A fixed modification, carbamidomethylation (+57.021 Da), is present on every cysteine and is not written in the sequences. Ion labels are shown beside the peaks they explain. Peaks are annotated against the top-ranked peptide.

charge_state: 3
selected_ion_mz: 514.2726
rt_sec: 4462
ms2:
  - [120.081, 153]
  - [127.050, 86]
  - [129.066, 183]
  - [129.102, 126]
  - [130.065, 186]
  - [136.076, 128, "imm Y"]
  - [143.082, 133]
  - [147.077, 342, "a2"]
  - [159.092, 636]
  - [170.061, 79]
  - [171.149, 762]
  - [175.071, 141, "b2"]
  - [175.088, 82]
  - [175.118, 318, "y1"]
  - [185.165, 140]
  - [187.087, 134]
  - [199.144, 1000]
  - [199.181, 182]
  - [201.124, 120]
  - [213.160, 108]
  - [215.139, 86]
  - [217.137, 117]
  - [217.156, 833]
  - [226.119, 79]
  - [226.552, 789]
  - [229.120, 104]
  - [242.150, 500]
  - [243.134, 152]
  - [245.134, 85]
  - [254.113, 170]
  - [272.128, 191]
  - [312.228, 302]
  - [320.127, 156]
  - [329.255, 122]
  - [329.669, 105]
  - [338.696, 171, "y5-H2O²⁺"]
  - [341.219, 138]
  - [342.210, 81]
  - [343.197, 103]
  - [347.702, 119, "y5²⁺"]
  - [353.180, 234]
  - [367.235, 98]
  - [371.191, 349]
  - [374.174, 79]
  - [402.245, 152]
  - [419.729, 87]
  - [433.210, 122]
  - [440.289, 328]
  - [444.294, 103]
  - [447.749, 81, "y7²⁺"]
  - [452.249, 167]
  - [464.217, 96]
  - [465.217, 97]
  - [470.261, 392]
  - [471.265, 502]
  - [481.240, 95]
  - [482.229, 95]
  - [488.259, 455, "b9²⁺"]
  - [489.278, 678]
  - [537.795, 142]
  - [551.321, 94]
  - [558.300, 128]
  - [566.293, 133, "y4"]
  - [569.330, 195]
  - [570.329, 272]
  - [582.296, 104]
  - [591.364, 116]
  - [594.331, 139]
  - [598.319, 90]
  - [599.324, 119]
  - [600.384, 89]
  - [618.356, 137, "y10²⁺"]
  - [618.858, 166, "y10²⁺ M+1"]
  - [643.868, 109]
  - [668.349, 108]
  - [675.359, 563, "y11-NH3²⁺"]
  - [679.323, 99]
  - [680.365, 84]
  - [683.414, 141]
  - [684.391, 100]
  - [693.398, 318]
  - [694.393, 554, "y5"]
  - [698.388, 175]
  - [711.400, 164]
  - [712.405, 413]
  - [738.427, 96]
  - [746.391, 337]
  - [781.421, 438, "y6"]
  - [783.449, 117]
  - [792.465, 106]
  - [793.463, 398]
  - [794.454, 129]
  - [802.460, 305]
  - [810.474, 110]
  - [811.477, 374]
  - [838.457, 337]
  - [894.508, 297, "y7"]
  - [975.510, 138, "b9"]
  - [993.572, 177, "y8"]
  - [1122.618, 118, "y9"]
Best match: SSMLEVLSKEYVR
Match confidence: very high
Lower-ranked matches: none found
PTMs: none
Calculated monoisotopic mass: 1539.7967 Da
Precursor error: -0.5 ppm
Matched intensity: 20%
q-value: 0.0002
Observed mass: 1539.796 Da
Stretches of unproven order: E10-V12

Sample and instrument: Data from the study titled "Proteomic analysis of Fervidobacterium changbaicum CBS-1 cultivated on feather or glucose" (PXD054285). organism=Fervidobacterium changbaicum. Sample conditions: strain: CBS-1; genome: CP026721. The peptides come from proteins digested with trypsin. Analysis was carried out on Orbitrap Exploris 480.